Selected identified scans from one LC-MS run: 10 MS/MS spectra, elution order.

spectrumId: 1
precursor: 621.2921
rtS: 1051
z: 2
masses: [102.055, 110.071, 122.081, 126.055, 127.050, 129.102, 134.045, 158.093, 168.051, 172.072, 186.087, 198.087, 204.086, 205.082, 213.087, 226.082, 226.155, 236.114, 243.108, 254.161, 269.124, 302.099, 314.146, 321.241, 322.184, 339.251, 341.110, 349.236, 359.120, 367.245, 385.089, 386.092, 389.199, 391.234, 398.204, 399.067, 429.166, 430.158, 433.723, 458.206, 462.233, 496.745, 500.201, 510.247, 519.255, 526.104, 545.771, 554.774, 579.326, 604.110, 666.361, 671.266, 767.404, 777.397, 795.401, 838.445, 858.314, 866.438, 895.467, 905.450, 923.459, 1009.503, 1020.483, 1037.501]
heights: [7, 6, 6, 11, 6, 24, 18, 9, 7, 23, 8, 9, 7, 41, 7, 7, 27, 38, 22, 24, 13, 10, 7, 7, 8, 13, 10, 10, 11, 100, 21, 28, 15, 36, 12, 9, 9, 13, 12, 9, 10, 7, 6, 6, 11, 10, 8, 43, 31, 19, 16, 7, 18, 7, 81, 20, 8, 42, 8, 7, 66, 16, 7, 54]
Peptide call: RPIPDSEAGNAD
Posterior probability: 99%
Other contenders: none close
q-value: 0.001; From protein: Uncharacterized protein LOC108253008 (LOC108253008, A0A1S4EHM6); Species: Diaphorina citri; Residues the ladder does not order: R1-P2, P4-D5
Ions assigned:
b3: 367.245
b7: 795.401
b9: 923.459
b10: 1037.501
b11^2+: 554.774
b8: 866.438
y2: 205.082
b5: 579.326
b2: 254.161
int. GN: 172.072
int. AGN: 243.108
a8: 838.445
y1: 134.045
a7: 767.404
b6: 666.361
a10: 1009.503
b7-H2O^2+: 389.199
y5-NH3: 430.158
a3: 339.251
b7^2+: 398.204
b8^2+: 433.723
b10^2+: 519.255
y4-NH3: 359.120
y3-NH3: 302.099
b3-H2O: 349.236
b9^2+: 462.233
int. NA-CO: 158.093
y9-NH3: 858.314
b11-H2O^2+: 545.771
int. NA: 186.087
a9: 895.467
b10-NH3: 1020.483
int. AGNA: 314.146
immonium E: 102.055
b7-H2O: 777.397
b9-H2O: 905.450
int. PD: 213.087
int. PDSEA: 500.201
b10-H2O^2+: 510.247

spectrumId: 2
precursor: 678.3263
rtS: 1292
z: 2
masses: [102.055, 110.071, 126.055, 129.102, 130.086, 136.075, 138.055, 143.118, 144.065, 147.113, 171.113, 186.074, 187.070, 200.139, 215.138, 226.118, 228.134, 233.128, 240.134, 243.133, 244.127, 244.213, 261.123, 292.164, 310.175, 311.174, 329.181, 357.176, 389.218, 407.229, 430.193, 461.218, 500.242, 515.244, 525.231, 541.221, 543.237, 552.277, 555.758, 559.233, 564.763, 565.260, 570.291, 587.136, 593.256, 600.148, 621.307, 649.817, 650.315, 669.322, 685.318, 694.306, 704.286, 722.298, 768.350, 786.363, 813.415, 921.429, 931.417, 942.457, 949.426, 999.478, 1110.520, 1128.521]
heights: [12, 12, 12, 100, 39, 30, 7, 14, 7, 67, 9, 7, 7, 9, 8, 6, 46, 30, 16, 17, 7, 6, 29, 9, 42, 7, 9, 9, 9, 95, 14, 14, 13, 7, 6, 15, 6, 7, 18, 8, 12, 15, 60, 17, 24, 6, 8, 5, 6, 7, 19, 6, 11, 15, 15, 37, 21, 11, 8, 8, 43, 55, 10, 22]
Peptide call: GGLEGEKDYPYK
Posterior probability: 99%
Other contenders: none close
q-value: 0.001; From protein: Cysteine proteinase CG12163 (LOC103509189, A0A1S4EBS6); Species: Diaphorina citri; Residues the ladder does not order: none
Ions assigned:
y1-H2O: 129.102
y3: 407.229
y1: 147.113
y4: 570.291
y8: 999.478
b3: 228.134
b9: 949.426
y2: 310.175
y1-NH3: 130.086
b8: 786.363
immonium Y: 136.075
int. YP-CO: 233.128
int. YP: 261.123
y9: 1128.521
y6: 813.415
y5: 685.318
y9-H2O^2+: 555.758
int. LE: 243.133
y9^2+ isotope: 565.260
b8-H2O: 768.350
int. GL-CO: 143.118
int. GEKD: 430.193
y8^2+: 500.242
immonium E: 102.055
y9^2+: 564.763
a9: 921.429
y9-H2O: 1110.520
y2-H2O: 292.164
a4: 329.181
y3-H2O: 389.218
int. GL: 171.113
b4: 357.176
a3: 200.139
int. LE-CO: 215.138
y10^2+: 621.307
y7: 942.457
b9-H2O: 931.417
precursor-H2O^2+: 669.322
y4-H2O: 552.277
int. KD: 244.127
int. EG: 187.070
a6: 515.244
b6: 543.237
b6-H2O: 525.231
y11^2+ isotope: 650.315
y11^2+: 649.817

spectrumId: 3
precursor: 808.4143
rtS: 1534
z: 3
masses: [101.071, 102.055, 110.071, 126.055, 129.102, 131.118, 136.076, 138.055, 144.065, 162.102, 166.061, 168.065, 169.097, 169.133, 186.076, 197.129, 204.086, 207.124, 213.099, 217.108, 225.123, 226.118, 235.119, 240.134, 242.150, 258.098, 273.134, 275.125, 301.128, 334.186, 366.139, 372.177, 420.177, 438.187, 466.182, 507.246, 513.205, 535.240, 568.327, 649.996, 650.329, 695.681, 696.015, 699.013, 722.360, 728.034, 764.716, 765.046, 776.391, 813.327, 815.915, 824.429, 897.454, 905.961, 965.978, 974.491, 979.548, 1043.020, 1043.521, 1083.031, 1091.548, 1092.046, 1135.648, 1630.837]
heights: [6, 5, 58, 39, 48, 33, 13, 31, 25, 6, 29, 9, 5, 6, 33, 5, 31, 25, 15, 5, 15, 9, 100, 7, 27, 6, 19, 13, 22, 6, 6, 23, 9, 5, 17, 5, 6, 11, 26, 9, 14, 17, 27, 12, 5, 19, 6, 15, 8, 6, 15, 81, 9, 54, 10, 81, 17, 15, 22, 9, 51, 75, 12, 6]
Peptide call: IQPHHYPHYDRPFPRVGIHG
Posterior probability: 90%
Other contenders: none close
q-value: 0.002; From protein: Uncharacterized protein LOC103524647 isoform X1 (LOC103524647, A0A1S3DUM4); Species: Diaphorina citri; Residues the ladder does not order: I1-Q2, P7-D10, P12-I18, H19-G20
Ions assigned:
y14^2+: 824.429
y16^2+: 974.491
y18^2+ isotope: 1092.046
immonium H: 110.071
y15^2+: 905.961
y18^2+: 1091.548
y17^3+ isotope: 696.015
b2: 242.150
y10^2+: 568.327
int. PHH: 372.177
y17^2+ isotope: 1043.521
y18^3+: 728.034
y9: 979.548
y17^3+: 695.681
b2-NH3: 225.123
y2: 213.099
y14-NH3^2+: 815.915
y17^2+: 1043.020
immonium Y: 136.076
y10: 1135.648
int. PHHY: 535.240
y16-NH3^2+: 965.978
y15-NH3^2+: 897.454
y18-NH3^2+: 1083.031
b6: 776.391
immonium Q: 101.071
y14-NH3: 1630.837
int. HHY: 438.187

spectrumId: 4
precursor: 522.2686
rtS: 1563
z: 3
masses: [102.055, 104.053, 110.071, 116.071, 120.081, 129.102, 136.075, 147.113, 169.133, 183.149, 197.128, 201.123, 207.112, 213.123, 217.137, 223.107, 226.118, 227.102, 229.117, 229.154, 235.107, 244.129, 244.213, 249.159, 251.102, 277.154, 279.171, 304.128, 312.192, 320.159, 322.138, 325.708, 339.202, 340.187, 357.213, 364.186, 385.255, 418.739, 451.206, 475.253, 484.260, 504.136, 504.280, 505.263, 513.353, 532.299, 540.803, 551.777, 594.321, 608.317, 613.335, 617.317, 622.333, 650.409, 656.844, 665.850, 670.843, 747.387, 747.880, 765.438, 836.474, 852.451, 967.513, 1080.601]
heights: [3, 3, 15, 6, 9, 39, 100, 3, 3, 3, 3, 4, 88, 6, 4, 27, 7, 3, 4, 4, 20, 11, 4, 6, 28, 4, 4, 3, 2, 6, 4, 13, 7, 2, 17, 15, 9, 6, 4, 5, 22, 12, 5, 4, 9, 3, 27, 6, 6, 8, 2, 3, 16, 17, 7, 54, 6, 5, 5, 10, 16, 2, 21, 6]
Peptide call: AYSYIMADHKRLP
Posterior probability: 99%
Other contenders: none close
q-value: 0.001; From protein: Allatostatins (LOC103513243, A0A2U9PG55); Species: Diaphorina citri; Residues the ladder does not order: none
Ions assigned:
immonium Y: 136.075
a2: 207.112
y11^2+: 665.850
int. YS: 251.102
int. YS-CO: 223.107
y9^2+: 540.803
y8^2+: 484.260
y8: 967.513
b2: 235.107
y5: 650.409
y7: 836.474
y10^2+: 622.333
immonium H: 110.071
int. SYI: 364.186
y5^2+: 325.708
y6: 765.438
y4: 513.353
y3: 385.255
y11-H2O^2+: 656.844
y7^2+: 418.739
int. YI-CO: 249.159
y1: 116.071
y9: 1080.601
y8-H2O^2+: 475.253
y12^2+: 747.387
b3: 322.138
int. YI: 277.154
y2: 229.154
b3-H2O: 304.128
immonium M: 104.053

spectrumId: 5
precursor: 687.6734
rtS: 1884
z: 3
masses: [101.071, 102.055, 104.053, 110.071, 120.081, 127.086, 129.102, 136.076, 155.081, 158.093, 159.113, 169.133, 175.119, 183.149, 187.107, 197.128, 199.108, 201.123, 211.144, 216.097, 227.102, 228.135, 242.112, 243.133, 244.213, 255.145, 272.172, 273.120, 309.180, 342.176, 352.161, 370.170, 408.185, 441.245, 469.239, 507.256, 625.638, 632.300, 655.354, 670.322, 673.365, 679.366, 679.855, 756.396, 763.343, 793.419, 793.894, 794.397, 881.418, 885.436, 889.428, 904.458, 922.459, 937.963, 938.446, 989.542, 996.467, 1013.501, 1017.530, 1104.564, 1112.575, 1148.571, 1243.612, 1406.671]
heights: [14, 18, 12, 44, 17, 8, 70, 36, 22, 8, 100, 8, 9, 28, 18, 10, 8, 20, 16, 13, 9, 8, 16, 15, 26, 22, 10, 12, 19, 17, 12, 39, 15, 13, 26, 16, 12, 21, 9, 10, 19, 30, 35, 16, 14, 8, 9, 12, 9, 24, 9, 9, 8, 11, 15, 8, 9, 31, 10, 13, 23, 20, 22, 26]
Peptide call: SVPGSQVYMVQETRTHEI
Posterior probability: 99%
Other contenders: none close
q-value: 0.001; From protein: Paramyosin, long form (LOC103508718, A0A3Q0IRX6); Species: Diaphorina citri; Residues the ladder does not order: S1-V2, G4-V7, R14-I18
Ions assigned:
a2: 159.113
immonium H: 110.071
int. PGSQ: 370.170
immonium Y: 136.076
y8: 1013.501
int. PGSQV: 469.239
b13: 1406.671
y7: 885.436
y9: 1112.575
y10: 1243.612
int. PGSQVY: 632.300
immonium E: 102.055
b2: 187.107
int. PGS: 242.112
y8^2+: 507.256
y6: 756.396
y2-H2O: 243.133
immonium Q: 101.071
immonium M: 104.053
y16^3+: 625.638
int. GSQ: 273.120
y16^2+: 937.963
y15^2+: 889.428
y8-NH3: 996.467
b7: 655.354

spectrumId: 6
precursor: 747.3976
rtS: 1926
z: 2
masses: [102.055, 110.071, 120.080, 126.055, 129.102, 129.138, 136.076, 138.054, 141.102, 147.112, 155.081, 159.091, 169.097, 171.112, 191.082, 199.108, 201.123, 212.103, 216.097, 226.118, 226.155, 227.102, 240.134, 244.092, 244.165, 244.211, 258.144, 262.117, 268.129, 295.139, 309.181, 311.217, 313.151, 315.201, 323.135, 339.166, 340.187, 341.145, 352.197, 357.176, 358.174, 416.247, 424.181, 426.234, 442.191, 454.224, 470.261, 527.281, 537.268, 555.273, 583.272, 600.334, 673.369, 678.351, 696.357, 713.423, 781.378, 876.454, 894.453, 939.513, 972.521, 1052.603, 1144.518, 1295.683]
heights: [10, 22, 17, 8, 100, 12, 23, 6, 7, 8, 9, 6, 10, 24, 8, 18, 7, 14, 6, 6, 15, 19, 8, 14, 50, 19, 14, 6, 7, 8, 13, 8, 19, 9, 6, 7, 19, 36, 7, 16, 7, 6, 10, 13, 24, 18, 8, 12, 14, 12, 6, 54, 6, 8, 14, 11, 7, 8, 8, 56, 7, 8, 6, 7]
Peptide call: TPGGELPEIPSTAPK
Posterior probability: 99%
Other contenders: none close
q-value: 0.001; From protein: Charged multivesicular body protein 4c isoform X1 (LOC103507316, A0A1S3CXS3); Species: Diaphorina citri; Residues the ladder does not order: T1-P2, P7-E8, P10-S11
Ions assigned:
y1-H2O: 129.102
y9: 939.513
y6: 600.334
y2: 244.165
int. PGGE: 341.145
a2: 171.112
b5: 442.191
int. ELP: 340.187
b4: 313.151
b2: 199.108
int. GGEL: 357.176
y2-H2O: 226.155
int. GGE: 244.092
b6-H2O: 537.268
int. PGG: 212.103
b6: 555.273
a6: 527.281
y7: 713.423
immonium E: 102.055
b5-H2O: 424.181
y3: 315.201
b4-H2O: 295.139
y10: 1052.603
y1: 147.112
y9^2+: 470.261
b9: 894.453
b9-H2O: 876.454
y13: 1295.683
b8: 781.378
y4: 416.247

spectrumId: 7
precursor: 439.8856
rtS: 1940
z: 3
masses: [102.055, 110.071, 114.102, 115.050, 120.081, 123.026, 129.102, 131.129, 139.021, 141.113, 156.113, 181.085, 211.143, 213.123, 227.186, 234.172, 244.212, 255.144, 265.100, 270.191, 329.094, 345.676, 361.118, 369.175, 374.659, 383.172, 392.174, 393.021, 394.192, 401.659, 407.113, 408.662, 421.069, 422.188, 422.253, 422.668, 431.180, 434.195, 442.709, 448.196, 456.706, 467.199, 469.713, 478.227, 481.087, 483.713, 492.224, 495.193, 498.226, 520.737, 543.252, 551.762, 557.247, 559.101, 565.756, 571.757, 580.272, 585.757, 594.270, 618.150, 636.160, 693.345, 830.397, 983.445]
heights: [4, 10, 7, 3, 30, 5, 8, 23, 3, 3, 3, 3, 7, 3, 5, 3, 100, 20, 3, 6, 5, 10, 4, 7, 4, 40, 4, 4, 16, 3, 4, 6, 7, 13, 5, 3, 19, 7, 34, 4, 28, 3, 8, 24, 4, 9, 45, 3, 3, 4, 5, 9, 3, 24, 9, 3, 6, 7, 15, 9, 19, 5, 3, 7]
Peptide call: GGENHNRFAFGI-[Amidated]
Posterior probability: 99%
Other contenders: none close
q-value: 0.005; From protein: Allatostatins (LOC103513243, A0A2U9PG55); Species: Diaphorina citri; Residues the ladder does not order: E3-H5, N6-R7
Ions assigned:
b9^2+: 492.224
b7^2+: 383.172
immonium F: 120.081
b8^2+: 456.706
b11^2+: 594.270
immonium H: 110.071
b10^2+: 565.756
b9-NH3^2+: 483.713
b11-NH3^2+: 585.757
b9: 983.445
b7-NH3^2+: 374.659
immonium E: 102.055
b8-NH3^2+: 448.196
b5: 495.193
a5: 467.199
b10-NH3^2+: 557.247
b2: 115.050

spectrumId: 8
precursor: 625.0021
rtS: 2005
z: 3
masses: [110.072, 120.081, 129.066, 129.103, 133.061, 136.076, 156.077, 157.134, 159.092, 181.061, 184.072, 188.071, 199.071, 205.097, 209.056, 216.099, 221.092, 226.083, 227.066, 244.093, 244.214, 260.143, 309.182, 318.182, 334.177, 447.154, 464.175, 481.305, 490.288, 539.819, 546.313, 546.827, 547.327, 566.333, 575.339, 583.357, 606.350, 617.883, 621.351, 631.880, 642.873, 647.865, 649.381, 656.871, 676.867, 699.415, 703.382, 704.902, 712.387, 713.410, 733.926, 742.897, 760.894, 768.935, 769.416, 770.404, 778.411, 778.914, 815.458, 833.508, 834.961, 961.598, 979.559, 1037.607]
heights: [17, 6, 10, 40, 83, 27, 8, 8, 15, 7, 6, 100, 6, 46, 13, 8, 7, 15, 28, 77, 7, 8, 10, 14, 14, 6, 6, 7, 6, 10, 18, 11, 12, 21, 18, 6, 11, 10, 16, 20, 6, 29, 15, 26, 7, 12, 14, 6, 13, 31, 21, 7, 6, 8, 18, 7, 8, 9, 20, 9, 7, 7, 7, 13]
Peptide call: DQYGLMKHRLNKAIW
Posterior probability: 99%
Other contenders: none close
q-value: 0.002; Residues the ladder does not order: D1-Q2, L5-M6, H8-K12
Ions assigned:
b2: 244.093
y1: 205.097
b2-NH3: 227.066
immonium Y: 136.076
y12^2+: 733.926
y13^2+: 815.458
b13-H2O^2+: 769.416
immonium H: 110.072
b2-H2O: 226.083
immonium W: 159.092
y2: 318.182
int. YGL: 334.177
y8: 1037.607
b13^2+ isotope: 778.914
b13^2+: 778.411
a2: 216.099
b14^2+: 834.961
b12^2+: 742.897
y9^2+: 583.357
b4: 464.175
b4-NH3: 447.154

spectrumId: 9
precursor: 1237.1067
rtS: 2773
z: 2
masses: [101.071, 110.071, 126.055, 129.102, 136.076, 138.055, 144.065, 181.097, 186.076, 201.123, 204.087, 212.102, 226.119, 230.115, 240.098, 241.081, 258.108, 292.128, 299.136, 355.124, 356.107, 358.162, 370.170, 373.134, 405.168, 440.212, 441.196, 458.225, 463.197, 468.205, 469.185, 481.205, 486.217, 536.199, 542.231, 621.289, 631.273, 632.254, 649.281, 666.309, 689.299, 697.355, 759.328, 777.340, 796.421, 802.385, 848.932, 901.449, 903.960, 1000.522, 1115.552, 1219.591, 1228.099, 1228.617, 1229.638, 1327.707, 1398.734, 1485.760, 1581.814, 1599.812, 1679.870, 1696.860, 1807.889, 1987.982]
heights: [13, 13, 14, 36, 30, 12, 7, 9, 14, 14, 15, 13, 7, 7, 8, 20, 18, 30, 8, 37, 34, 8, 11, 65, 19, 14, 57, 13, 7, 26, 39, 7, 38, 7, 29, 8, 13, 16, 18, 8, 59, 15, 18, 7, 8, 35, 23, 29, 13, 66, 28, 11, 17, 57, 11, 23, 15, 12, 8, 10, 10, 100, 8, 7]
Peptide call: QEDIYQPNSAVLDVVIFHRDD
Posterior probability: 99%
Other contenders: none close
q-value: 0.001; From protein: Allergen Cr-PI (LOC103514781, A0A1S4EI64); Species: Diaphorina citri; Residues the ladder does not order: Q1-E2, R19-D21
Ions assigned:
y15: 1696.860
y8: 1000.522
b3: 373.134
y5: 689.299
y10: 1228.617
b4-NH3: 469.185
b4: 486.217
b3-H2O: 355.124
y6: 802.385
b3-NH3: 356.107
int. YQ: 292.128
immonium Y: 136.076
y4: 542.231
y7: 901.449
y9: 1115.552
b4-H2O: 468.205
y11: 1327.707
y15^2+: 848.932
b2-NH3: 241.081
y3: 405.168
b5: 649.281
b6-H2O: 759.328
b2: 258.108
precursor-H2O^2+: 1228.099
b5-NH3: 632.254
y12: 1398.734
y16-H2O^2+: 903.960
immonium H: 110.071
a1: 101.071
b5-H2O: 631.273
int. PN: 212.102
a4: 458.225
y13: 1485.760
int. PNSA: 370.170
y14: 1599.812
int. EDI: 358.162
b2-H2O: 240.098
a5: 621.289
int. PNS: 299.136
y14-H2O: 1581.814
y16-NH3: 1807.889
a2: 230.115
b6: 777.340
int. QP: 226.119
y17: 1987.982

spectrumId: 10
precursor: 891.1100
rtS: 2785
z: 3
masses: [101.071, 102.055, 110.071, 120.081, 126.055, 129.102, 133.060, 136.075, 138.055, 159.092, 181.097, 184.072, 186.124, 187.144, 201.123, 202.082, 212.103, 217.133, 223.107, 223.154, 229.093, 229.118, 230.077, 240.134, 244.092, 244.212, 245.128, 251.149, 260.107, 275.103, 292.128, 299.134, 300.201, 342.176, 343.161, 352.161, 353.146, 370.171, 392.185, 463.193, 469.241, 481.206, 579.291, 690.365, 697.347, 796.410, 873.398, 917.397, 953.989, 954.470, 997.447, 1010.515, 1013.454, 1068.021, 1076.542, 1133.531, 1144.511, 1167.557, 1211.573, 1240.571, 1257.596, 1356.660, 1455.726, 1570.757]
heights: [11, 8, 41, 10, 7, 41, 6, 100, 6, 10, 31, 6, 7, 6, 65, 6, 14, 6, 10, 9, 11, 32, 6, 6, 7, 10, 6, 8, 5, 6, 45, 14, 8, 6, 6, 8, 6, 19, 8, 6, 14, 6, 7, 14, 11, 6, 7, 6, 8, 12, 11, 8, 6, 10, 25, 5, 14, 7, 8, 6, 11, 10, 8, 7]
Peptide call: DIYQPNSAVLDVVIFHRDDNNIN
Posterior probability: 90%
Other contenders: none close
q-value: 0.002; From protein: Allergen Cr-PI (LOC103514781, A0A1S4EI64); Species: Diaphorina citri; Residues the ladder does not order: D1-I2, P5-L10, H16-I22
Ions assigned:
immonium Y: 136.075
a2: 201.123
int. YQ: 292.128
immonium H: 110.071
b2: 229.118
y19^2+: 1076.542
int. PNSA: 370.171
int. PNSAV: 469.241
int. PNS: 299.134
y9: 1144.511
int. PN: 212.103
y10: 1257.596
y8: 997.447
immonium Q: 101.071
int. NN: 229.093
immonium F: 120.081
y11: 1356.660
y19-NH3^2+: 1068.021
b3: 392.185
y12: 1455.726
y13: 1570.757
int. DN: 230.077
y10-NH3: 1240.571
int. NS-H2O: 184.072
y3-NH3: 343.161
y1: 133.060
int. NS: 202.082
y3-H2O: 342.176

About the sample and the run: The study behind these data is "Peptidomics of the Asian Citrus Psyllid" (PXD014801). The biological source of the sample is Diaphorina citri. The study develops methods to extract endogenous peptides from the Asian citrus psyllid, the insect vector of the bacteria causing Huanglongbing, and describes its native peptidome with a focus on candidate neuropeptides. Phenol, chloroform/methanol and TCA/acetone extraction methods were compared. Peptides extracted with phenol, chloroform/methanol or TCA/acetone methods, separated by centrifugal ultrafiltration, desalted, and analysed by high-resolution LC-MS/MS on an Orbitrap Fusion Lumos. The analysis was done without digesting the sample with a protease. The mass spectrometer was Orbitrap Fusion Lumos.